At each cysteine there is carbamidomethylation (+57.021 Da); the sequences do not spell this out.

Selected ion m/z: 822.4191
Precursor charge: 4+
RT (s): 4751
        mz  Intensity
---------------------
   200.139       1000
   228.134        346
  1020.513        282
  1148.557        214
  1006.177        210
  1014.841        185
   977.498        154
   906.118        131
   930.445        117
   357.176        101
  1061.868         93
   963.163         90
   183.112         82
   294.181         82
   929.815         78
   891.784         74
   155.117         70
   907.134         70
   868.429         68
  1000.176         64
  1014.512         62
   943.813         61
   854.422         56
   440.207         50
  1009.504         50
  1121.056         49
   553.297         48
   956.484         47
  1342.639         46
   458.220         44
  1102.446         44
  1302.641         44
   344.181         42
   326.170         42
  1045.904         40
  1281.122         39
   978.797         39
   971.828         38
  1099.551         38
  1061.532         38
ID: NIETIINTFHQYSVK(carb)LGHPDTLNQGEFK
Conf.: 30%
Fragment assignments:
200.14  a2
228.13  b2
294.18  y2
326.17  IET-H2O internal
344.18  IET internal
357.18  b3
458.22  b4
553.30  b5-H2O
868.43  y22+++
906.12  y23+++
943.81  y24+++
977.50  y25+++
1020.51  y26+++
1061.53  b18-NH3++
1121.06  y19++
1148.56  y10
1342.64  y12

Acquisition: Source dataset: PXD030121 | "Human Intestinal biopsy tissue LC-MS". The biological source of the sample is Homo sapiens. Sample details: material: colon biopsy tissue; clinical group: severe ulcerative colitis; treatment: none (no infliximab history). The proteins underwent trypsin digestion. Peptides were fragmented with HCD and the spectra were recorded on Orbitrap Exploris 480.